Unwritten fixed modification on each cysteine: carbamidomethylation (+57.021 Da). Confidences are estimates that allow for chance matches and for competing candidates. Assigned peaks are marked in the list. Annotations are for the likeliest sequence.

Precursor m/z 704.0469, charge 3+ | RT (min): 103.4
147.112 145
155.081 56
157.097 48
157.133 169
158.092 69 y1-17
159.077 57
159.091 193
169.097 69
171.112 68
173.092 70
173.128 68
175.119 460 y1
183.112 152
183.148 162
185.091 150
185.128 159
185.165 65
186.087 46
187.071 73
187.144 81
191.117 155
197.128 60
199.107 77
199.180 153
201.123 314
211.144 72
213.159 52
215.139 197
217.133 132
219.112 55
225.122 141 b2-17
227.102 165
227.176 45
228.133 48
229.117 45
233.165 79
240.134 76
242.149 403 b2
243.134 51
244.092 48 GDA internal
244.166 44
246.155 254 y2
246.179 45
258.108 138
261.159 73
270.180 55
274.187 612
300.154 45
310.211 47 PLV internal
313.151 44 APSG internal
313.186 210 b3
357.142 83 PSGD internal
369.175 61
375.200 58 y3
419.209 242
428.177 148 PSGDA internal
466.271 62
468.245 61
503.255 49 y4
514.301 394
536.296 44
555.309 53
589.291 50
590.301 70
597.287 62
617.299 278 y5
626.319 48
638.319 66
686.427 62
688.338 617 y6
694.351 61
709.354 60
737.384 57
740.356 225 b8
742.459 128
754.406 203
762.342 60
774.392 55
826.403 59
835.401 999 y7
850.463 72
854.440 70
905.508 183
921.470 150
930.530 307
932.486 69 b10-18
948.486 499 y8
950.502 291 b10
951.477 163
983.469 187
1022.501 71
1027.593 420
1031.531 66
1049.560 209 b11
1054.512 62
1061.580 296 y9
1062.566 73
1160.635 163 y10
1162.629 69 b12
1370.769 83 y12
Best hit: LQAPSGDAPLVLLFANQEAR
Certainty: firm
Could also be: none
Formula: C94H152N26O29
Theoretical neutral mass: 2109.1219 Da
Error: -1.4 ppm
Explained intensity: 41%
Bond coverage: 13 of 19
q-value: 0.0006
Precursor neutral mass: 2109.119 Da
Stretches of unproven order: L1-Q2, P4-A8, P9-L10

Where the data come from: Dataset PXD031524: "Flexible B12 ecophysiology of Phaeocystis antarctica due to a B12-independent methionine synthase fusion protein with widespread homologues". Organism(s): Phaeocystis antarctica. The digest was prepared with trypsin. Recorded on Q Exactive.